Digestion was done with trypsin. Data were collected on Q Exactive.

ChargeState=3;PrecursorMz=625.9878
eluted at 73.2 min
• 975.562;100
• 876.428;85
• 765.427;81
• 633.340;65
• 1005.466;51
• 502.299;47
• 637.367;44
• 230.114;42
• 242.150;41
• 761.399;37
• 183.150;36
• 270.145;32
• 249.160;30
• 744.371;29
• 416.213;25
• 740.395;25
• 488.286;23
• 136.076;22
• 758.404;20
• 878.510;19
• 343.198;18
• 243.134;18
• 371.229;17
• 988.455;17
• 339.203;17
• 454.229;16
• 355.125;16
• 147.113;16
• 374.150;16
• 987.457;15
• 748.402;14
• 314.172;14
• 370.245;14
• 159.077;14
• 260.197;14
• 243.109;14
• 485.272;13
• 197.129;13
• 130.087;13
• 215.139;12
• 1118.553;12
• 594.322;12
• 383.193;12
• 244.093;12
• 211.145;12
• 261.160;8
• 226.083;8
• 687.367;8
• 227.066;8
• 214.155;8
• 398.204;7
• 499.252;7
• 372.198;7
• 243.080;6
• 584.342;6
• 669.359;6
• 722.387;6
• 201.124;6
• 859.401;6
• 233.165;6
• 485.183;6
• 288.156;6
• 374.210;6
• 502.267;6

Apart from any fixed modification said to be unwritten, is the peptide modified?
No, none to report.

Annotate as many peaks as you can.
  147.113 y1 +K
  260.197 y2 +L
  502.299 y4 +NQ
  633.340 y5 +M
  761.399 y6 +Q
  876.428 y7 +D
  1005.466 y8 +E
  1118.553 y9 +L
  288.156 b3 +SSI
  416.213 b4 +Q
  687.367 b7 +ITG
  758.404 b8 +A
  130.087 y1-NH3
  370.245 y3-H2O
  371.229 y3-NH3
  485.272 y4-NH3
  744.371 y6-NH3
  859.401 y7-NH3
  987.457 y8-H2O
  270.145 b3-H2O
  398.204 b4-H2O
  669.359 b7-H2O
  740.395 b8-H2O
  159.077 TG internal
  197.129 IT-H2O internal
  201.124 SI internal
  214.155 IQ-CO internal
  215.139 IT internal
  230.114 TGA internal
  242.150 IQ internal
  243.109 NQ internal
  243.134 LE internal
  244.093 DQ internal
  314.172 ALE internal
  343.198 QIT internal
  374.150 QMN internal
  988.455 y8-H2O isotope

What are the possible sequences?
SSIQITGALEDQMNQLK (prob. 99%)

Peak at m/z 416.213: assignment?
What appears at m/z 416.213 is b4, namely the first 4 residues (SSIQ), charge 1+.

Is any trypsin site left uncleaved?
There are none.